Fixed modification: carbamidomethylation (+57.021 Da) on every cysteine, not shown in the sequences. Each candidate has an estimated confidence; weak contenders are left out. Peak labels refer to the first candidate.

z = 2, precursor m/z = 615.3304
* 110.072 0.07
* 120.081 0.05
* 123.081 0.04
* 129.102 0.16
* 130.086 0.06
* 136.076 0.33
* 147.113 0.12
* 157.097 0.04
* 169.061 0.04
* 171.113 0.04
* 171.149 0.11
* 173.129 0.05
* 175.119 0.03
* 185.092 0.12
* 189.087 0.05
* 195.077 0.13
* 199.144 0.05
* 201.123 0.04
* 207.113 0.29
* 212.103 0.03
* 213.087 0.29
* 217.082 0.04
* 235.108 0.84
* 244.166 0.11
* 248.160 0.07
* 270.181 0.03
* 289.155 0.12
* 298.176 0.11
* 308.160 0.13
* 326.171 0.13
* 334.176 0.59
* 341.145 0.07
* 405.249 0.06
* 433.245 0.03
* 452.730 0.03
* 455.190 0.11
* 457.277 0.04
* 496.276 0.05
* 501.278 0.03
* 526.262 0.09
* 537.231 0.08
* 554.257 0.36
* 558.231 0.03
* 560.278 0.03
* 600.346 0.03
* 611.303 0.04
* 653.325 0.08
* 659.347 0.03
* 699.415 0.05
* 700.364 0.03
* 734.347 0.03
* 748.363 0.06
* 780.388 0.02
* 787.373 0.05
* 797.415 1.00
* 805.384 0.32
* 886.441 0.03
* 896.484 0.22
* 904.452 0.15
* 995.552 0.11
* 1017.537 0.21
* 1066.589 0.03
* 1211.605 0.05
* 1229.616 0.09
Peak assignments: 147.113 is y1, 244.166 is y2, 457.277 is y4, 700.364 is y6, 797.415 is y7, 896.484 is y8, 995.552 is y9, 1066.589 is y10, 235.108 is b2, 334.176 is b3, 433.245 is b4, 129.102 is y1-H2O, 130.086 is y1-NH3, 780.388 is y7-NH3, 207.113 is a2, 405.249 is a4, 171.113 is internal AV, 171.149 is internal VV-CO, 199.144 is internal VV, 212.103 is internal PN, 270.181 is internal AVV, 341.145 is internal PNE, 455.190 is internal PNEN, 554.257 is internal PNENV, 136.076 is Y immonium
Match: YAVVPNENVPK (confidence 99%)
PTMs: none | Formula: C56H88N14O17 | Monoisotopic mass: 1228.6452 Da | Error: +0.9 ppm | Intensity explained: 61% | Cleavages seen: 8 of 10 | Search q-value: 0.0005

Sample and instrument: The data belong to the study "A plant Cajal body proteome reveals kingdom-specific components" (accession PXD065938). Biological source: Nicotiana benthamiana. Conditions of this sample: material: leaf; extract: streptavidin-enriched biotinylated proteins; treatment: biotin labelling; method: Q Exactive HF, top7; pooled peak list. Protease used: trypsin. The peak lists were processed by MaxQuant, which moves fragments of known charge to their 1+ m/z.